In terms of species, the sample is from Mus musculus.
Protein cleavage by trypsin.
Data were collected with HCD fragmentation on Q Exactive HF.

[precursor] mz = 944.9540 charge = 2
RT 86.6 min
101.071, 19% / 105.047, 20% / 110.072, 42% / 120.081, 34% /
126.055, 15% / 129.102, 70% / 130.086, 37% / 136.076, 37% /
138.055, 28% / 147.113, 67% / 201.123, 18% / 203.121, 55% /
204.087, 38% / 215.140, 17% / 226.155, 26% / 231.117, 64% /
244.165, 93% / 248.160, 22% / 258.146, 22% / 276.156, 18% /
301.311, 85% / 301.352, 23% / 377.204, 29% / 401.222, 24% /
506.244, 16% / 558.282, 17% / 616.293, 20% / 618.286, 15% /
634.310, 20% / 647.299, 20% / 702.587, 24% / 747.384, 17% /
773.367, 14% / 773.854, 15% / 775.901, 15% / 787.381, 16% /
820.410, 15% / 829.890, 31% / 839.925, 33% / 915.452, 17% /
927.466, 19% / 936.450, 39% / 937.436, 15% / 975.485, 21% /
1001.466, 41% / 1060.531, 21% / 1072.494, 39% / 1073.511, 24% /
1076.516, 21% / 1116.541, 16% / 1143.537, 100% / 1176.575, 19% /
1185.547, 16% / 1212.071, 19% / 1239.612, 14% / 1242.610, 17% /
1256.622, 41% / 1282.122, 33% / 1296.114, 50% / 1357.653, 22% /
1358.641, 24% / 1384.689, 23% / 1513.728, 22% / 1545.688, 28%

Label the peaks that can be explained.
120.081 imm F
129.102 y1-H2O
130.086 y1-NH3
136.076 imm Y
147.113 y1
203.121 a2
231.117 b2
401.222 b4
647.299 b6
773.367 y14²⁺
829.890 y15²⁺
936.450 parent-NH3²⁺
1001.466 y8
1072.494 y9
1143.537 y10
1242.610 y11
1357.653 y12
1545.688 y14

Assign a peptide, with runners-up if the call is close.
MVIGMDVAASEFYRDGK [confident, 99%]

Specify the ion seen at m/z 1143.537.
Ion: y10. m/z: 1143.537. Corresponds to the last 10 residues (AASEFYRDGK), charge 1+.

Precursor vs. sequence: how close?
Expected m/z 944.9502; deviation +4.0 ppm.

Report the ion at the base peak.
The signal at m/z 1143.537 is annotated y10: the last 10 residues (AASEFYRDGK), charge 1+.